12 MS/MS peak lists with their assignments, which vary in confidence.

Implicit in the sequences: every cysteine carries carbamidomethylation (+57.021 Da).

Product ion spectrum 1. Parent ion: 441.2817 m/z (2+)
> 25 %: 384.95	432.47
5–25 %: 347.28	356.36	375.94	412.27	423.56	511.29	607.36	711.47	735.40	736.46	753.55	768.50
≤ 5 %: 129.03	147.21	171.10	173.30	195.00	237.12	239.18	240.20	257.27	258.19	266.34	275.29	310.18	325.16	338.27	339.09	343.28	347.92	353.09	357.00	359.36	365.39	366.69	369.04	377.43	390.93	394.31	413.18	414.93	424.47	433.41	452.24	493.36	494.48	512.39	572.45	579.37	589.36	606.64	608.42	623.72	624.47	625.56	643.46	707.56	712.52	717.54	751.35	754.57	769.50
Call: LGSIVHKK [fairly confident]
Matched intensity: 71%; Observed mass: 880.549 Da; Order not shown by the fragments: none
Ion assignments: 432.47 parent-H2O²⁺, 384.95 y7²⁺, 735.40 b7, 511.29 y4, 356.36 y6²⁺, 412.27 y3, 347.28 y6-H2O²⁺, 607.36 b6, 711.47 y6, 736.46 b7 isotope, 768.50 y7, 624.47 y5, 275.29 y2, 147.21 y1, 512.39 y4 isotope, 257.27 y2-H2O, 240.20 b3-H2O, 394.31 y3-H2O, 493.36 y4-H2O, 608.42 b6 isotope, 589.36 b6-H2O, 712.52 y6 isotope, 769.50 y7 isotope, 625.56 y5 isotope, 413.18 y3 isotope, 494.48 y4-H2O isotope

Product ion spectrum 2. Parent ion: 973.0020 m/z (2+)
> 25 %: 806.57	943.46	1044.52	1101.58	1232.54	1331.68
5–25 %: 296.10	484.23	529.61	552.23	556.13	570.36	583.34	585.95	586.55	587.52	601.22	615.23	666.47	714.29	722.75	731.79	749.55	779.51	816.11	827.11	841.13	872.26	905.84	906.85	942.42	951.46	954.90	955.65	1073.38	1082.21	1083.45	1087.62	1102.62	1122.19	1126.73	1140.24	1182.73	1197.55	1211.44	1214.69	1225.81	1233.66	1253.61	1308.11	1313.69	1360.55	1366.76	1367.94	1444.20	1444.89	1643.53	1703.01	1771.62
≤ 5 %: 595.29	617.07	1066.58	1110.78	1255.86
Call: no confident match
Observed mass: 1943.989 Da

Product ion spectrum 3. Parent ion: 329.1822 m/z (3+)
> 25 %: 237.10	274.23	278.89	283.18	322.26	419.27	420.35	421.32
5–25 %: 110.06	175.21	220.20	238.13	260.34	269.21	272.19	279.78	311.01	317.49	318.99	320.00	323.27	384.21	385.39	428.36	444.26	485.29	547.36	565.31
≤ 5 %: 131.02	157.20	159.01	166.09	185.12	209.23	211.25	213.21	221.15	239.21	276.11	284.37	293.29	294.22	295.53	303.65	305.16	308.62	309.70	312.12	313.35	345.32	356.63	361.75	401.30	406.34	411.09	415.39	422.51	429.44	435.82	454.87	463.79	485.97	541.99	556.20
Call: RVGDHVFR [fairly confident]
Matched intensity: 29%; Observed mass: 984.525 Da; Order not shown by the fragments: V2-D4
Ion assignments: 322.26 y2, 421.32 y3, 274.23 b5-H2O²⁺, 283.18 b5²⁺, 428.36 b4, 547.36 b5-H2O, 565.31 b5, 175.21 y1, 110.06 imm H, 415.39 y7²⁺, 422.51 y3 isotope, 429.44 b4 isotope

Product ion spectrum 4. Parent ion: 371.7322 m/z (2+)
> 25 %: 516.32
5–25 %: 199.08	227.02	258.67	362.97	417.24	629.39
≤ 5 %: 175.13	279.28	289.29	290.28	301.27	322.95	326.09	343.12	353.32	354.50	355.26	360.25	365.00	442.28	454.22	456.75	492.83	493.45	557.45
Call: LLVAGNR [fairly confident]
Matched intensity: 84%; Observed mass: 741.450 Da; Order not shown by the fragments: A4-G5
Ion assignments: 516.32 y5, 227.02 b2, 417.24 y4, 199.08 a2, 362.97 parent-H2O²⁺, 629.39 y6, 258.67 y5²⁺, 326.09 b3, 289.29 y2, 454.22 b5, 175.13 y1

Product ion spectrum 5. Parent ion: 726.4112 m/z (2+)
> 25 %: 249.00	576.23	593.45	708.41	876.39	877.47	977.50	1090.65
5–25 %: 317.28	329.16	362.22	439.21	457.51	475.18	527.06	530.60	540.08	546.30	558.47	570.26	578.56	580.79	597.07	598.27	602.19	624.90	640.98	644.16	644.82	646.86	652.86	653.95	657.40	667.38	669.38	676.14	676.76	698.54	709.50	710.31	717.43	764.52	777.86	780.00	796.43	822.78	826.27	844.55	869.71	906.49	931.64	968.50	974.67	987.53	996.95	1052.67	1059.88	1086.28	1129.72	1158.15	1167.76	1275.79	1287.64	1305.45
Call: TFILTPEQYIVK [fairly confident]
Matched intensity: 43%; Observed mass: 1450.808 Da; Order not shown by the fragments: T1-F2, P6-K12
Ion assignments: 876.39 y7, 977.50 y8, 1090.65 y9, 576.23 b5, 249.00 b2, 877.47 y7 isotope, 362.22 b3, 717.43 parent-H2O²⁺, 602.19 y10²⁺, 475.18 b4, 1287.64 b11-H2O, 439.21 y7²⁺

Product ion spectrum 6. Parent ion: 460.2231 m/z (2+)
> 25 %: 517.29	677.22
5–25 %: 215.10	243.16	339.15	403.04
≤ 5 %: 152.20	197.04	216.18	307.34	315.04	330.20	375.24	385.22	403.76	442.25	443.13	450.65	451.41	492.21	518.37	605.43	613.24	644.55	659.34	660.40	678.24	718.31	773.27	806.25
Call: LECPLCK [fairly confident]
Matched intensity: 87%; Observed mass: 918.432 Da; Order not shown by the fragments: P4-L5
Ion assignments: 677.22 y5, 517.29 y4, 243.16 b2, 215.10 a2, 339.15 y5²⁺, 403.04 b3, 773.27 b6, 451.41 parent-H2O²⁺, 678.24 y5 isotope, 806.25 y6, 660.40 y5-NH3, 659.34 y5-H2O, 403.76 y6²⁺, 613.24 b5, 518.37 y4 isotope

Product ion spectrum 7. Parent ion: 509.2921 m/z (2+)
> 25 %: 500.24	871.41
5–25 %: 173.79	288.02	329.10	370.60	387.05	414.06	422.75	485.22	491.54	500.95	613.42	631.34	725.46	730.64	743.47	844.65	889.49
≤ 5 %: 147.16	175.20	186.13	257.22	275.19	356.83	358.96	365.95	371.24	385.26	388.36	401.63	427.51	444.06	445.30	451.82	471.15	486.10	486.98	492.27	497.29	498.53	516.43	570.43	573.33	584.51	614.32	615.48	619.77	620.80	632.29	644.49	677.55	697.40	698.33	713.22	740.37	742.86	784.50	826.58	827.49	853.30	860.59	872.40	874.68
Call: [Acetyl]-MNVDKLKK [fairly confident]
Matched intensity: 60%; Observed mass: 1016.570 Da; Order not shown by the fragments: none
Ion assignments: 500.24 parent-H2O²⁺, 871.41 b7, 422.75 y7²⁺, 743.47 b6, 631.34 y5, 387.05 b3, 730.64 y6, 844.65 y7, 288.02 b2, 485.22 b4-NH3, 371.24 y3-NH3, 853.30 b7-H2O, 826.58 y7-H2O, 275.19 y2, 388.36 y3, 257.22 y2-H2O, 147.16 y1, 872.40 b7 isotope, 516.43 y4, 632.29 y5 isotope, 486.10 b4-NH3 isotope

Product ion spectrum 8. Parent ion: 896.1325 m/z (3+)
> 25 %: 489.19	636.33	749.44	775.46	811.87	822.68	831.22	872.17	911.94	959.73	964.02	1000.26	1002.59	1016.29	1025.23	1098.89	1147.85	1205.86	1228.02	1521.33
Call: no confident match
Observed mass: 2685.376 Da

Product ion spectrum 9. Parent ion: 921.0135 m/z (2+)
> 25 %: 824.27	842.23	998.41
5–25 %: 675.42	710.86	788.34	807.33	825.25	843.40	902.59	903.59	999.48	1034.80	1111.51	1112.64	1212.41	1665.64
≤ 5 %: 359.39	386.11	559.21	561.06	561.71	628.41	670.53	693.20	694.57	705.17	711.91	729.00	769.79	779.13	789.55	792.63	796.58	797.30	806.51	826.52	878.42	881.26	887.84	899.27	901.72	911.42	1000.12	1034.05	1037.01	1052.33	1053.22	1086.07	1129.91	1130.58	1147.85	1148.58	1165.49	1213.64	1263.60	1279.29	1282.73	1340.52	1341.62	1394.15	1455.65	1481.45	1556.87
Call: none found
Observed mass: 1840.012 Da

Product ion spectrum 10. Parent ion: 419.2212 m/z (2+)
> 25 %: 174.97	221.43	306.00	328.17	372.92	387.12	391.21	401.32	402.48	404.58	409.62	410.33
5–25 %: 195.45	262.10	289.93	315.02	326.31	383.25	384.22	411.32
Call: unidentified
Observed mass: 836.428 Da

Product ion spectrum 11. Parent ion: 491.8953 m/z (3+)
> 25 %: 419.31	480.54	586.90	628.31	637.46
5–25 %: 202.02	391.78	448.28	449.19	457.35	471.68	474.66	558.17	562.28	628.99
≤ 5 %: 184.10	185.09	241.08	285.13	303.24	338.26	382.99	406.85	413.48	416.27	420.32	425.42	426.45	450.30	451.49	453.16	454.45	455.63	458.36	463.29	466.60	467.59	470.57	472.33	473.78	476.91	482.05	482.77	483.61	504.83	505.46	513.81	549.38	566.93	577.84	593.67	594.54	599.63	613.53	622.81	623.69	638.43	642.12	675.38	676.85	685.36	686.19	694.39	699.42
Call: SISADPNNGNGSGQR [tentative]
Observed mass: 1472.664 Da
Ion assignments: 637.46 y13²⁺, 628.31 y13-H2O²⁺, 558.17 y11²⁺ or b12²⁺, 675.38 y7, 303.24 y2

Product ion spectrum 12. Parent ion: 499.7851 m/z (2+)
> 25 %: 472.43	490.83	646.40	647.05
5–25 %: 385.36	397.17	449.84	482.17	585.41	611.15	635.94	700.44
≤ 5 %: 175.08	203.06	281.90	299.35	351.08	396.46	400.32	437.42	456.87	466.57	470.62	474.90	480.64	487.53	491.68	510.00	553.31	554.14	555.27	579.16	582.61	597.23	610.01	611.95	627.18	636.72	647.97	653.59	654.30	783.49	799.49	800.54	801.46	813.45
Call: QAVDISPLR [fairly confident]
Matched intensity: 51%; Observed mass: 997.556 Da; Order not shown by the fragments: Q1-A2, P7-L8
Ion assignments: 490.83 parent-H2O²⁺, 472.43 y4, 397.17 b4-NH3, 585.41 y5, 385.36 y3, 700.44 y6, 799.49 y7, 299.35 b3, 175.08 y1, 800.54 y7 isotope

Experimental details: The material is from Oryza sativa. The peptides result from digestion with trypsin. Acquisition was done on LTQ Orbitrap. Expect fragment mass errors of up to 0.5 m/z.